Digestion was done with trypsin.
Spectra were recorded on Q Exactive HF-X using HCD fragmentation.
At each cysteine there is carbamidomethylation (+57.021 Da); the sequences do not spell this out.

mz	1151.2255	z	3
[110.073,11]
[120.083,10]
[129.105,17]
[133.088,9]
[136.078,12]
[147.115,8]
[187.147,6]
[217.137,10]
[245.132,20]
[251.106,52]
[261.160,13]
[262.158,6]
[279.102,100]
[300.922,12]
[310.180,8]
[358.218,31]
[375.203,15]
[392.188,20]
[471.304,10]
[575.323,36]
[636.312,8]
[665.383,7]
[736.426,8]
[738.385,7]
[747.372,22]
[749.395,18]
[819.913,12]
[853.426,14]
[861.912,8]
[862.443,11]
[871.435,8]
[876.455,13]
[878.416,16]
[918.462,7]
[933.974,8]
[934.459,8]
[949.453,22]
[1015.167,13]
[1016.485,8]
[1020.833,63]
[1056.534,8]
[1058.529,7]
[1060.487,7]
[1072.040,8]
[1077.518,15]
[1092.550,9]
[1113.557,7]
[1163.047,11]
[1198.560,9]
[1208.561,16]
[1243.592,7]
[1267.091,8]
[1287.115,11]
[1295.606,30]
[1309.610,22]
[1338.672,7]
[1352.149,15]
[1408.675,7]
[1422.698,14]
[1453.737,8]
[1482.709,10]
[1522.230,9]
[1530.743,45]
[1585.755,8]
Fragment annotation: [(147.115, "y1"), (261.160, "y2"), (375.203, "y3"), (575.323, "y5"), (747.372, "y7"), (878.416, "y8"), (949.453, "y9"), (1077.518, "y10"), (1208.561, "y11"), (1309.610, "y12"), (1422.698, "y13"), (1585.755, "y14"), (861.912, "y15^2+"), (1163.047, "y21^2+"), (1198.560, "y22^2+"), (1267.091, "y23^2+"), (1295.606, "y24^2+"), (1352.149, "y25^2+"), (1408.675, "y26^2+"), (1530.743, "y28^2+"), (1020.833, "y28^3+"), (1058.529, "y29^3+"), (279.102, "b2"), (392.188, "b3"), (636.312, "b5"), (749.395, "b6"), (933.974, "b17^2+"), (1072.040, "b19^2+"), (1482.709, "b27^2+"), (129.105, "y1-H2O"), (1060.487, "y10-NH3"), (1522.230, "y28-NH3^2+"), (1113.557, "b20-H2O^2+"), (1243.592, "b22-NH3^2+"), (251.106, "a2"), (217.137, "int. PF-CO"), (245.132, "int. PF"), (358.218, "int. IPF"), (471.304, "int. IPFL"), (665.383, "int. PFLIGH"), (110.073, "Imm-H"), (120.083, "Imm-F"), (136.078, "Imm-Y")]
Peptide matches:
* DYIPFLIGHAGTESLDHYLTMQAMGDSLNNK | 90%
Molecular formula: C152H231N39O49S2 | Precursor mass error: +9.3 ppm | Bonds covered: 22 of 30 | From protein: Protein DltD (dltD, A0A291KH91) | Protein positions: 91-121 | Species: Brochothrix thermosphacta